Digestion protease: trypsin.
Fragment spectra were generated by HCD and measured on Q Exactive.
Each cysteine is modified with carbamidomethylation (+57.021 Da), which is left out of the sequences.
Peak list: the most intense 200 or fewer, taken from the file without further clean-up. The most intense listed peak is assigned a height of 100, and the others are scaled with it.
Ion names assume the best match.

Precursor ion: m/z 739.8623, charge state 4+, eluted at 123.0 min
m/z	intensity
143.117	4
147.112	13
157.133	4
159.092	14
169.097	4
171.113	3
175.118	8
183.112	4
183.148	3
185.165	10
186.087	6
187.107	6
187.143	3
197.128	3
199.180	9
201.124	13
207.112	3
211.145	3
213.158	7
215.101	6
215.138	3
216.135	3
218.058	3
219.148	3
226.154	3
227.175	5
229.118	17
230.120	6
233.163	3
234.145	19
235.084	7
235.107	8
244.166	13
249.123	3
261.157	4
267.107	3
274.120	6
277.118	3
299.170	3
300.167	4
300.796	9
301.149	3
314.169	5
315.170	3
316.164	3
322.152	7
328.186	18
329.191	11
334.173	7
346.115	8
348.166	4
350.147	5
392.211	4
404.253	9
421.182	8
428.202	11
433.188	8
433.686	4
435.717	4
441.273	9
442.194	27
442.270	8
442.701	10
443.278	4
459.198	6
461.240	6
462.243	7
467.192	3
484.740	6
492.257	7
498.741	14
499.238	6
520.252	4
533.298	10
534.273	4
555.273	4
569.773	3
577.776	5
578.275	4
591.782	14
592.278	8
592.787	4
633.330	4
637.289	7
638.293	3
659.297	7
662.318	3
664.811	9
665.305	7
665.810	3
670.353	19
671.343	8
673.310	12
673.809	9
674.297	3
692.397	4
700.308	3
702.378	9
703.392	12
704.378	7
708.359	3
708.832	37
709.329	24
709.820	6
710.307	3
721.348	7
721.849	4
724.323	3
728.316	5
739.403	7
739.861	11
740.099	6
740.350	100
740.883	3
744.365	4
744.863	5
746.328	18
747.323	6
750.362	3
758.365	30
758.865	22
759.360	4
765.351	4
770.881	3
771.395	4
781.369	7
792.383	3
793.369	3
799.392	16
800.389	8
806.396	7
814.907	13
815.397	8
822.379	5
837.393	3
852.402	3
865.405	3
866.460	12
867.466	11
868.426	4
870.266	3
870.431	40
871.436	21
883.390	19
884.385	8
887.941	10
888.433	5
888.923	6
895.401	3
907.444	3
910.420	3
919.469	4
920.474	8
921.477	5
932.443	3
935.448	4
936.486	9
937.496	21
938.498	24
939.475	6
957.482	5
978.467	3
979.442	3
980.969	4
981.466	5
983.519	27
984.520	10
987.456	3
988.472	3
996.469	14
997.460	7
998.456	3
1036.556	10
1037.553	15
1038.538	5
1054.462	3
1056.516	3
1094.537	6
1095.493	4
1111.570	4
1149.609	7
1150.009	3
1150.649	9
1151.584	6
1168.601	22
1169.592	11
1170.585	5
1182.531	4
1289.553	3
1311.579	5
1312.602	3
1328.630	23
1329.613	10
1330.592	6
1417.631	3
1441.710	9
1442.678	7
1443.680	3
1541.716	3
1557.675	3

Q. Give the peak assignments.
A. 147.112 y1 +K | 234.145 y2 +S | 404.253 y4 +GI | 533.298 y5 +E | 670.353 y6 +H | 799.392 y7 +E | 870.431 y8 +A | 435.717 y8^2 | 983.519 y9 +L | 492.257 y9^2 | 1111.570 y10 +Q | 1168.601 y11 +G | 1328.630 y12 +C | 664.811 y12^2 | 1441.710 y13 +L | 721.348 y13^2 | 770.881 y14^2 +V | 806.396 y15^2 +A | 887.941 y16^2 +Y | 980.969 y17^2 +W | 301.149 b3 +KGD | 659.297 b7 | 746.328 b8 +S | 883.390 b9 +H | 442.194 b9^2 | 996.469 b10 +L | 498.741 b10^2 | 591.782 b11^2 +W | 673.310 b12^2 +Y | 708.832 b13^2 +A | 758.365 b14^2 +V | 814.907 b15^2 +L | 987.456 b18^2 +CGQ | 216.135 y2-H2O | 781.369 y7-H2O | 1094.537 y10-NH3 | 1151.584 y11-NH3 | 1311.579 y12-NH3 | 169.097 b2-NH3 | 728.316 b8-H2O | 433.188 b9-H2O^2 | 978.467 b10-H2O | 979.442 b10-NH3 | 700.308 b13-NH3^2 | 739.861 precursor^4 | 143.117 internal-AV-CO | 171.113 internal-AV | 183.112 internal-IS-H2O | 185.165 internal-VL-CO | 186.087 internal-GQ | 201.124 internal-IS | 207.112 internal-YA-CO | 213.158 internal-VL | 218.058 internal-CG | 235.107 internal-YA | 267.107 internal-EH | 274.120 internal-LC | 299.170 internal-GQL | 314.169 internal-LAE | 322.152 internal-WY-CO | 334.173 internal-YAV | 346.115 internal-CGQ | 350.147 internal-WY | 459.198 internal-LCGQ | 520.252 internal-WYAV | 534.273 internal-LWYA | 159.092 imm. W | 433.686 b9-H2O^2 13C | 499.238 b10^2 13C | 592.278 b11^2 13C | 673.809 b12^2 13C | 709.329 b13^2 13C | 721.849 y13^2 13C | 758.865 b14^2 13C | 759.360 b14^2 13C2 | 800.389 y7 13C | 871.436 y8 13C | 981.466 y17^2 13C | 984.520 y9 13C

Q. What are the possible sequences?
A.
- KGDESAASHLWYAVLCGQLAEHEGISK | 99%

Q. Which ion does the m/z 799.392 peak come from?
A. The identity of the m/z 799.392 peak is y7: the last 7 residues (EHEGISK), charge 1+.

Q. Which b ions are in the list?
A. b3, b7, b8, b9, b10, b11, b12, b13, b14, b15 and b18.